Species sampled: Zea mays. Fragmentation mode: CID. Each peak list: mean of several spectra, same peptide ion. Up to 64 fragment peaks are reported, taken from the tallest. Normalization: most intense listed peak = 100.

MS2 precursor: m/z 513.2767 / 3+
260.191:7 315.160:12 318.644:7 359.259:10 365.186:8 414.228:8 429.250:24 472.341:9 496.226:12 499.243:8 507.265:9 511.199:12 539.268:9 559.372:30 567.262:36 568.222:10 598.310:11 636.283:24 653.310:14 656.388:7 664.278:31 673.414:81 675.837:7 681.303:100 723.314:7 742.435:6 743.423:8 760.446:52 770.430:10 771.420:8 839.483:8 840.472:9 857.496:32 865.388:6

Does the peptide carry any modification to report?
Modifications to report: none.

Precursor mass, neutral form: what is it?
Multiplying (m/z − 1.00728) by 3 gives a neutral mass of 1536.808 Da.

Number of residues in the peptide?
15 residues in total.

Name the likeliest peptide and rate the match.
GIGHMANPSNSLVLK 99%

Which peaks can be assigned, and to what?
{"y(2)": 260.191, "internal NSL": 315.160, "y(3)": 359.259, "b(4)": 365.186, "internal NSLV": 414.228, "y(8) 2+": 429.250, "y(4)": 472.341, "b(5)": 496.226, "internal PSNSL": 499.243, "parent-H2O 3+": 507.265, "a(6)": 539.268, "y(5)": 559.372, "b(6)": 567.262, "internal PSNSLV": 598.310, "a(7)": 653.310, "y(6)-NH3": 656.388, "b(7)-NH3": 664.278, "y(6)": 673.414, "y(13)-NH3 2+": 675.837, "b(7)": 681.303, "y(7)-H2O": 742.435, "y(7)-NH3": 743.423, "y(7)": 760.446, "y(8)-H2O": 839.483, "y(8)-NH3": 840.472, "y(8)": 857.496, "b(9)": 865.388}